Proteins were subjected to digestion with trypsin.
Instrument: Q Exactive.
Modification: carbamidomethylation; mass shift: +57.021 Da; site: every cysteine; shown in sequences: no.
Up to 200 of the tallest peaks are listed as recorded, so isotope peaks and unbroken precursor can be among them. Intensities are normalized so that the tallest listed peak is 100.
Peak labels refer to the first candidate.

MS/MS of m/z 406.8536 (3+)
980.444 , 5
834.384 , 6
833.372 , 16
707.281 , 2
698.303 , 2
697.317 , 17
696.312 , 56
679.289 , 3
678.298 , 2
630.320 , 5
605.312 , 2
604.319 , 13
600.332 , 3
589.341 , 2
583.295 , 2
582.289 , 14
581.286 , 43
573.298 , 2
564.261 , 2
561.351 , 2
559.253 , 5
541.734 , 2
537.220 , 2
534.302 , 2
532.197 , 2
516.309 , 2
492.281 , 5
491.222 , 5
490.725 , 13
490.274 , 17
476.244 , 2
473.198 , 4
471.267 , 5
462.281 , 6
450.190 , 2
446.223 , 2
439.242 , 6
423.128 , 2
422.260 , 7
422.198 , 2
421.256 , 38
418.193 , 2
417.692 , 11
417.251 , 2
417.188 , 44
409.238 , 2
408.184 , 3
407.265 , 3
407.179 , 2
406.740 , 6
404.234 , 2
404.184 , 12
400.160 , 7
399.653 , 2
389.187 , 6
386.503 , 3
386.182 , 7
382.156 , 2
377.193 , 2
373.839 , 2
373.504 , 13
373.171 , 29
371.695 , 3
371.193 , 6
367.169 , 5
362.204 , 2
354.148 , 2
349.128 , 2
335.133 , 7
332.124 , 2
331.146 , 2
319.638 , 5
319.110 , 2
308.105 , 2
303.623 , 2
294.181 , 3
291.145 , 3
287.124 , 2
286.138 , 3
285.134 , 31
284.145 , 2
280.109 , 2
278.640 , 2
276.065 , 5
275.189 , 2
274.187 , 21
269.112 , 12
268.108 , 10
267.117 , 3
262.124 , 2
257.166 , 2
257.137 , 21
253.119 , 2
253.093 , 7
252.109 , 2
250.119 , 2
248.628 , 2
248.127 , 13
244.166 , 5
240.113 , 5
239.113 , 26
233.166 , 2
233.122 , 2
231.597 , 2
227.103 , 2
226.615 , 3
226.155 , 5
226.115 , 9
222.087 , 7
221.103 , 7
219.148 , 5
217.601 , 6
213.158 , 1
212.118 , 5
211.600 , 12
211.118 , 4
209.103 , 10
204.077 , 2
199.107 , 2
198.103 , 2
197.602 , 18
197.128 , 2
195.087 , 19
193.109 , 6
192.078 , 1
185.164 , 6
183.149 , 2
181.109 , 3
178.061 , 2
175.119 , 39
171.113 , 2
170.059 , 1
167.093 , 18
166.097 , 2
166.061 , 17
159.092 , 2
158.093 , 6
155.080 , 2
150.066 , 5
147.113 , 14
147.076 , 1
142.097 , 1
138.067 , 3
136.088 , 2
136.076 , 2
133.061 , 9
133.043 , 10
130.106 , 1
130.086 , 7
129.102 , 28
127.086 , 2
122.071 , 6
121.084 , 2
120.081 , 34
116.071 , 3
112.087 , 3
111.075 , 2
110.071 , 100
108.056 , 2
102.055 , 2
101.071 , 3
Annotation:
y1+ 175.119
y2+ 274.187
y3+ 421.256
y4+ 581.286
y4++ 291.145
y5+ 696.312
y6+ 833.372
y6++ 417.188
y7+ 980.444
y7++ 490.725
y8++ 559.253
y8+++ 373.171
b2+ 239.113
b3+ 386.182
b4++ 262.124
b5++ 319.638
b6++ 399.653
y1-NH3+ 158.093
y4-NH3+ 564.261
y5-H2O+ 678.298
y5-NH3+ 679.289
b2-H2O+ 221.103
b4-H2O++ 253.119
a2+ 211.118
int. HD 253.093
int. HF-CO 257.137
int. DC 276.065
int. CF-CO 280.109
int. HF 285.134
int. CF 308.105
int. FHD 400.160
int. HFHD 537.220
imm H 110.071
imm R-NH3 112.087
imm F 120.081
imm C(cam) 133.043
imm H iso1 111.075
imm F iso1 121.084
y2+ iso1 275.189
int. HF iso1 286.138
y8+++ iso1 373.504
y8+++ iso2 373.839
y6++ iso1 417.692
y6++ iso2 418.193
y3+ iso1 422.260
y4+ iso1 582.289
y4+ iso2 583.295
y5+ iso1 697.317
Match: THFHDCFVR
Estimated confidence: very strong
Calculated monoisotopic mass: 1217.5400 Da | Cleavages seen: 8 of 8